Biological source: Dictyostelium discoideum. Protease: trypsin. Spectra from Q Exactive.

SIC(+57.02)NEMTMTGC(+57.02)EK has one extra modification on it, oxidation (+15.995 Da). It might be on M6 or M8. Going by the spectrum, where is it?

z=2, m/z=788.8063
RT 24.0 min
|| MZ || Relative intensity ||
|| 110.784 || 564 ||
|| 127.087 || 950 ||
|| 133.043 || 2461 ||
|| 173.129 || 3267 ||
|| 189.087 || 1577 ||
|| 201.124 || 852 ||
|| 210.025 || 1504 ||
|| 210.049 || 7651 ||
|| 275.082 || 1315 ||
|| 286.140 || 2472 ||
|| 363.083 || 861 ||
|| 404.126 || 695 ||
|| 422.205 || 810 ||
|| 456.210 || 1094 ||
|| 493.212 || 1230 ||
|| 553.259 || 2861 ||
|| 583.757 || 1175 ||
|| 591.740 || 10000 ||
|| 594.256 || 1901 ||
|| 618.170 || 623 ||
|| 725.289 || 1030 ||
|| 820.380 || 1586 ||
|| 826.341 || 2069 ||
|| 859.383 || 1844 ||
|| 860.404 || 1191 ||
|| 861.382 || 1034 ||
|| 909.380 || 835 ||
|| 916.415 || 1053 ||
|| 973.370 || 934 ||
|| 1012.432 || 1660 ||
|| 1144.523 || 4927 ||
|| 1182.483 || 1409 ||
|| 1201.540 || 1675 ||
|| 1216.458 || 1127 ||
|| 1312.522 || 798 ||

The modification must be on M6, not on M8, to fit y6 at 725.289 and y7 at 826.341. Modification site M6, peptide SIC(+57.02)NEM(+15.99)TMTGC(+57.02)EK.

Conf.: 99%
Matched peaks: 493.21 (y4), 594.26 (y5), 725.29 (y6), 826.34 (y7), 973.37 (y8), 1216.46 (y10), 201.12 (b2), 909.38 (y8-CH4SO), 173.13 (a2), 133.04 (immonium C(cam))